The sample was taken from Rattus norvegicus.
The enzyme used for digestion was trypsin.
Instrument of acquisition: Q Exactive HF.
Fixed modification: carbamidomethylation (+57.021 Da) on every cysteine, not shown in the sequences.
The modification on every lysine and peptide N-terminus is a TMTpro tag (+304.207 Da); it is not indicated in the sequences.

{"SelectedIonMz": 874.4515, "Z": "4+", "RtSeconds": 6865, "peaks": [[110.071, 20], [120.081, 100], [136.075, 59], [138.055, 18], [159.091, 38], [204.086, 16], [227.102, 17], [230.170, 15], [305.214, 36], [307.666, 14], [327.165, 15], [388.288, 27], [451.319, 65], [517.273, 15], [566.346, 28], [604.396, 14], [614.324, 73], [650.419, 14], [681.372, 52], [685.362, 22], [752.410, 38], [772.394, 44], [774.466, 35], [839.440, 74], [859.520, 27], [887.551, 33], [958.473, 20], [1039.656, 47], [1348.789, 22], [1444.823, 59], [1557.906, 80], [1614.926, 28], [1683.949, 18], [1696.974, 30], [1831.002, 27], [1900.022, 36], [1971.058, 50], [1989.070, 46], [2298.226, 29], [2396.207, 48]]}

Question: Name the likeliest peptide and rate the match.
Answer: VLSPLRS[Phospho]PPLIGSESAYEDFLSADDK, probability 90%; or VLS[Phospho]PLRSPPLIGSESAYEDFLSADDK, probability 5%

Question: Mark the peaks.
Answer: 451.319 (y1 +K), 566.346 (y2 +D), 681.372 (y3 +D), 752.410 (y4 +A), 839.440 (y5 +S), 604.396 (b3 +VLS), 1444.823 (b10), 1557.906 (b11 +I), 1614.926 (b12 +G), 1831.002 (b14 +SE), 1989.070 (b16 +SA), 2396.207 (b19 +YED), 1039.656 (b7-H3PO4), 1683.949 (b13-H2O), 1900.022 (b15-H2O), 1971.058 (b16-H2O), 2298.226 (b19-H3PO4), 120.081 (F immonium), 136.075 (Y immonium), 305.214 (cleaved tag)

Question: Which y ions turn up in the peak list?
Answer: y1, y2, y3, y4 and y5.